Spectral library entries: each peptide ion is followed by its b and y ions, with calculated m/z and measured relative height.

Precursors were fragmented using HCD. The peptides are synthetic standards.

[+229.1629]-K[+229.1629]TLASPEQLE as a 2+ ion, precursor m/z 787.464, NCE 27
148.06	3	y1
261.14	6	y2
389.20	3	y3
480.32	15	b5++
528.84	1	b6++
587.43	4	b1
593.37	27	b7++
615.30	11	y5
657.40	100	b8++
688.48	2	b2
702.33	4	y6
713.94	55	b9++
801.56	4	b3
872.60	10	b4
959.63	15	b5
1185.72	6	b7
1313.78	3	b8

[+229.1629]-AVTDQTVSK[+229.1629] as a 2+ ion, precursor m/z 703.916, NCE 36
301.21	71	b1
376.28	40	y1
400.28	64	b2
463.31	50	y2
501.32	12	b3
562.38	29	y3
616.35	100	b4
663.42	33	y4
744.41	12	b5
791.48	62	y5
845.46	38	b6
906.51	14	y6
944.53	29	b7
1007.56	62	y7
1031.56	14	b8
1106.63	43	y8

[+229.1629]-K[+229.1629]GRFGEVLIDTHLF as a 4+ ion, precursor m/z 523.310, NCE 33
166.09	4	y1
279.17	8	y2
378.57	6	b6+++
411.59	4	b7+++
416.23	2	y3
449.28	17	b8+++
486.98	11	b9+++
517.28	5	y4
525.32	100	b10+++
559.00	46	b11+++
567.35	4	b6++
604.69	4	b12+++
616.88	7	b7++
632.30	1	y5
673.42	15	b8++
729.96	5	b9++
745.39	1	y6
787.48	25	b10++
838.00	13	b11++

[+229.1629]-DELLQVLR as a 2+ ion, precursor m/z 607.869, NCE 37
175.12	88	y1
288.20	10	y2
345.20	33	b1
371.25	1	y6++
387.27	6	y3
474.24	39	b2
515.33	7	y4
587.32	73	b3
628.41	11	y5
700.41	70	b4
741.50	22	y6
828.47	100	b5
870.54	44	y7
927.53	39	b6
1040.62	17	b7

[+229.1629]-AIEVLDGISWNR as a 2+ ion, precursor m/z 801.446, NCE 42
175.12	34	y1
289.16	6	y2
301.21	66	b1
414.29	27	b2
475.24	7	y3
543.33	64	b3
562.27	6	y4
642.40	34	b4
732.38	100	y6
755.49	12	b5
847.41	5	y7
870.51	22	b6
927.53	22	b7
960.49	5	y8
1040.62	4	b8
1059.56	8	y9
1127.65	4	b9
1188.60	6	y10
1301.68	5	y11

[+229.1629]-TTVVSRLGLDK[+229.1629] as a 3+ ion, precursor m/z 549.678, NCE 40
331.22	18	b1
376.28	100	y1
387.75	1	y5++
432.27	26	b2
437.27	22	b6++
465.80	2	y6++
491.30	48	y2
493.81	3	b7++
509.32	4	y7++
522.32	3	b8++
531.33	70	b3
558.85	8	y8++
578.87	6	b9++
604.39	18	y3
608.38	9	y9++
630.40	43	b4
636.38	55	b10++
658.91	24	y10++
661.41	61	y4
774.49	30	y5
1017.63	3	y7

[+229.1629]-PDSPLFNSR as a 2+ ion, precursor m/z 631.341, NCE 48
175.12	66	y1
262.15	21	y2
327.22	3	b1
376.19	12	y3
442.25	100	b2
523.26	13	y4
529.28	86	b3
626.33	13	b4
636.35	3	y5
733.40	16	y6
739.42	25	b5
820.43	45	y7
886.49	2	b6
935.46	2	y8

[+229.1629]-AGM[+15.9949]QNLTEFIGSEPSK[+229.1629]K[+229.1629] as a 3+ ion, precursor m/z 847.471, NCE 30
120.08	14	imm F
301.21	7	b1
376.28	14	y1
459.31	100	y4++
523.83	14	y5++
567.35	14	y6++
595.86	36	y7++
652.40	14	y8++
725.94	21	y9++
747.37	7	b5
790.46	7	y10++
840.98	7	y11++
860.45	14	b6
897.52	7	y12++
917.62	71	y4
961.50	7	b7
1090.54	21	b8
1133.69	7	y6
1190.71	43	y7
1237.61	14	b9
1303.80	7	y8
1623.79	7	b13

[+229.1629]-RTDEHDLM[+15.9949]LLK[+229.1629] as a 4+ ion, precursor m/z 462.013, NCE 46
290.15	5	b5+++
301.68	40	b3++
328.50	16	b6+++
366.20	24	b4++
376.28	43	y1
386.27	2	b1
434.73	25	b5++
489.36	23	y2
492.24	100	b6++
548.78	5	b7++
602.35	8	b3
602.44	7	y3
731.39	5	b4
868.45	1	b5
983.47	2	b6

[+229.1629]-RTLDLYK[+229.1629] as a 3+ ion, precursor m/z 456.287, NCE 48
193.64	17	b1++
244.16	19	b2++
300.71	7	b3++
358.22	100	b4++
376.28	74	y1
384.23	3	y4++
386.27	8	b1
487.32	5	b2
539.34	42	y2
600.40	8	b3
652.42	12	y3
715.43	39	b4
767.45	3	y4
828.51	5	b5

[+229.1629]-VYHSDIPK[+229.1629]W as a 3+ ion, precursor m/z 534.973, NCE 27
205.10	2	y1
315.18	8	b3++
330.21	19	y3++
358.70	6	b4++
386.75	2	y4++
416.21	100	b5++
472.76	25	b6++
492.30	7	b2
521.28	2	b7++
562.36	8	y2
629.36	7	b3
659.41	93	y3
699.91	4	b8++
716.39	1	b4
772.49	7	y4
831.42	15	b5
887.52	4	y5
944.50	11	b6
974.55	4	y6